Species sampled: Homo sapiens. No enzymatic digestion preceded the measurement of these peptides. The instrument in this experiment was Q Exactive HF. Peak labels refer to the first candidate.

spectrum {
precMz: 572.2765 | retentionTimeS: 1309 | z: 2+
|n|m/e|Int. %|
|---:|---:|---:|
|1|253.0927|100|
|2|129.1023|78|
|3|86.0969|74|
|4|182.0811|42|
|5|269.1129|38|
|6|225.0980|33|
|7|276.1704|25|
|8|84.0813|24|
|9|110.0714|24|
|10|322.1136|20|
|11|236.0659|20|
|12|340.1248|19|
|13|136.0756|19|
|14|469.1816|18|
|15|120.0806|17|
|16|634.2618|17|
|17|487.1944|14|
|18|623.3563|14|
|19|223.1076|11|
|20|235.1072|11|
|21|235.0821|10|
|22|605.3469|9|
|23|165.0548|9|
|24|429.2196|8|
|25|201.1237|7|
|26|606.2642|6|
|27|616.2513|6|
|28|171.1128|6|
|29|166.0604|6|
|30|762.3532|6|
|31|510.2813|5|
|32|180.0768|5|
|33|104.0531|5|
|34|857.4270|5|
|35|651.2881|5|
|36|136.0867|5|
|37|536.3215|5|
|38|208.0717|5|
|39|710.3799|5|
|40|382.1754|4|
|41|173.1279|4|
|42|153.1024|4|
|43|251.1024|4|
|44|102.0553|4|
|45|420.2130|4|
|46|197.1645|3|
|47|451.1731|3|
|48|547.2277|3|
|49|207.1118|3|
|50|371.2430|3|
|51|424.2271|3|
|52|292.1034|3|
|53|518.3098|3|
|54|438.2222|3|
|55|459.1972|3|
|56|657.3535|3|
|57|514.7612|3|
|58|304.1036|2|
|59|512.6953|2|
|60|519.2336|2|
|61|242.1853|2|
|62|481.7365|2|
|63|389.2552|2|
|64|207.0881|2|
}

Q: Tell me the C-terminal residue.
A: Residue: tyrosine (Y).

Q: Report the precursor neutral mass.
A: Neutral mass = 2 × (m/z − 1.00728) = 1142.538 Da.

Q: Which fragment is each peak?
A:
84.0813: immonium K-17
86.0969: immonium L/I
110.0714: immonium H
120.0806: immonium F
136.0756: immonium Y
173.1279: IS-28 internal
182.0811: y1
201.1237: IS internal
207.1118: SF-28 internal
225.0980: a2
235.0821: b2-18
235.1072: SF internal
242.1853: KI internal
251.1024: y2-18
253.0927: b2
269.1129: y2
276.1704: FK internal
322.1136: b3-18
340.1248: b3
382.1754: SFF internal
389.2552: FKI internal
429.2196: b7-18^2
438.2222: b7^2
459.1972: a4
469.1816: b4-18
481.7365: b8^2
487.1944: b4
514.7612: y8^2
519.2336: HSFF internal
536.3215: FFKI internal
606.2642: a5
616.2513: b5-18
634.2618: b5
657.3535: y5
762.3532: b6
857.4270: b7-18

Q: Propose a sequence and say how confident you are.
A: DHSFFKISY [0.99]

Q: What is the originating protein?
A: HLA class II histocompatibility antigen, DQ alpha 1 chain (HLA-DQA1, P01909), residues 167 to 175; it is shared, with other genes numbering 1.